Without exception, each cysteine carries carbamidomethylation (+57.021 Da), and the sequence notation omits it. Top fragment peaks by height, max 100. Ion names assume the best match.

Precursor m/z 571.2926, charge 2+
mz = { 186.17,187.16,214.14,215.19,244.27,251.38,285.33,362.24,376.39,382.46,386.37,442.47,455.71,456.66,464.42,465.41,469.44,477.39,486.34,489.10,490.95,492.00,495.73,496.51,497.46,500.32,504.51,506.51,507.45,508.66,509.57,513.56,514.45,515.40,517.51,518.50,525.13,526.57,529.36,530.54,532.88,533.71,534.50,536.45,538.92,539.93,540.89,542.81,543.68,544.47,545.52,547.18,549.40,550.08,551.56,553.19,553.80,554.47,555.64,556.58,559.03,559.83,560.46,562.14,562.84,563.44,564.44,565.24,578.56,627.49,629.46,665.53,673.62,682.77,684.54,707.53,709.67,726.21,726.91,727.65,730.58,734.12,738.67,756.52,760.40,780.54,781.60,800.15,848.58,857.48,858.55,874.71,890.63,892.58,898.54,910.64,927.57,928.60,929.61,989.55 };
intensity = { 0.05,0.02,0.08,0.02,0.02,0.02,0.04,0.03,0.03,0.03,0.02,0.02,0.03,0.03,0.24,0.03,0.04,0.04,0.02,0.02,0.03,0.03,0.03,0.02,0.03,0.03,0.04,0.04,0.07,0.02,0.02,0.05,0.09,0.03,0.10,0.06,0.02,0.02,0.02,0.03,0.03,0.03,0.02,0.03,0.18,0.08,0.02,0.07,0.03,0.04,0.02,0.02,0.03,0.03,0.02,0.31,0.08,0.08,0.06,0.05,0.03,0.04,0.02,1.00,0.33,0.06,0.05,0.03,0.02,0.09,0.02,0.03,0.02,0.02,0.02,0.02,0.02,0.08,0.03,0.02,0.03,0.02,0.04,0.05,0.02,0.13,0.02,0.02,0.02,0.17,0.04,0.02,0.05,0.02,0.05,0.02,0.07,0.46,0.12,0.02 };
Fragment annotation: y(3) = 382.46, y(4) = 469.44, y(6) = 627.49, y(7) = 756.52, y(8) = 857.48, y(9) = 928.60, y(10)++ = 514.45, b(2) = 214.14, b(3) = 285.33, b(4) = 386.37, b(5) = 515.40, b(8) = 760.40, b(10) = 989.55, y(9)-H2O = 910.64, b(6)-H2O = 554.47, a(2) = 186.17, precursor-H2O++ = 562.14, y(8) isotope = 858.55, y(9) isotope = 929.61
Best match: NVATEGTSTQK(+6)
Certainty: 99%
Mods: a heavy SILAC label on K11 | Elemental formula: C39[13C]6H78N14O20 | Calculated mass: 1140.5718 Da | Intensity explained: 40% | Bonds covered: 8 of 10 | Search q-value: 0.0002 | Source protein: ATP-dependent RNA helicase DDX24 (DDX24, Q9GZR7) | Residues: 106-116 | Organism: Homo sapiens | Measured neutral mass: 1140.571 Da

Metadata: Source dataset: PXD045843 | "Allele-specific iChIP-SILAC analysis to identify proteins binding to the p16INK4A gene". Source species: Homo sapiens. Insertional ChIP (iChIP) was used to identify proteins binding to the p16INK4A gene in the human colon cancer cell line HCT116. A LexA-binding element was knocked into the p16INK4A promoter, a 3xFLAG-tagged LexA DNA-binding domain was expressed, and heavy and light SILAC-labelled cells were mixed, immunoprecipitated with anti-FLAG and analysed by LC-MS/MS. Sample details: strain: HCT116; material: cells; treatment: anti-FLAG immunoprecipitation (iChIP of p16INK4A locus). Proteolysis: trypsin. The instrument was LTQ Orbitrap Velos, and the fragmentation method was CID. Fragment m/z values are accurate only to about 0.5.